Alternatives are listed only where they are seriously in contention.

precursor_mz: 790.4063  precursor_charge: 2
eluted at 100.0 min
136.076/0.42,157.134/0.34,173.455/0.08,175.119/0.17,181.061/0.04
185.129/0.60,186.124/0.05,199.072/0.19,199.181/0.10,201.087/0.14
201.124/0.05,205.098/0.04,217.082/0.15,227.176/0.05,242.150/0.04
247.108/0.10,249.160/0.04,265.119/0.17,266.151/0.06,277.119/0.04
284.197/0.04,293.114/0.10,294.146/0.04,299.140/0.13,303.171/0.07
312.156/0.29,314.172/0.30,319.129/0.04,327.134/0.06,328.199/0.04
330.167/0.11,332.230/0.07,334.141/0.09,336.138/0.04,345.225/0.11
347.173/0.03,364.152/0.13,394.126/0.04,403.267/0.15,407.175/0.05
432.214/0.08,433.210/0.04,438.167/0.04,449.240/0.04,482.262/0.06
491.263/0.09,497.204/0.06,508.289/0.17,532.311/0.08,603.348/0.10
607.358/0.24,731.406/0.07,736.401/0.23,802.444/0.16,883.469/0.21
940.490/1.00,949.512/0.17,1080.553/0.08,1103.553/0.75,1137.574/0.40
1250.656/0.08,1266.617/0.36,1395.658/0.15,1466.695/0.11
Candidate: ESLIGMFAQAEAGKK - high
Mods: none; Calculated mass: 1578.8076 Da; Share of listed intensity explained: 24%; Cleavages seen: 11 of 14; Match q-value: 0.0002; Protein: Outer membrane autotransporter barrel domain protein (HMPREF0397_0489, D5RBA4); Location: 2051-2065; Precursor neutral mass: 1578.798 Da
Peak assignments: 199.072 (b2-H2O), 217.082 (b2), 284.197 (internal LIG), 312.156 (b3-H2O), 330.167 (b3), 332.230 (y3), 336.138 (internal GMF), 347.173 (internal FAQ), 403.267 (y4), 407.175 (internal GMFA), 482.262 (b5-H2O), 532.311 (y5), 603.348 (y6), 731.406 (y7), 802.444 (y8), 949.512 (y9), 1080.553 (y10), 1137.574 (y11), 1250.656 (y12)
Apparently also in the isolation window: IAEYYGFEVYGIR (2+), giving 175.119 (y1), 185.129 (b2), 314.172 (b3), 345.225 (y3), 508.289 (y4), 607.358 (y5), 736.401 (y6), 883.469 (y7), 940.490 (y8), 1103.553 (y9), 1266.617 (y10), 1395.658 (y11), 1466.695 (y12)

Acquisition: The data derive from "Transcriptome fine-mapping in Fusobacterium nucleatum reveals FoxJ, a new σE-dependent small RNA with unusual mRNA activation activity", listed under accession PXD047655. Organism(s): Fusobacterium nucleatum subsp. nucleatum ATCC 23726. Sample conditions: strain: ATCC 23726; material: cells; genome: NZ_CP028109.1. Protease: trypsin. Instrument: Orbitrap Fusion; fragmentation: HCD.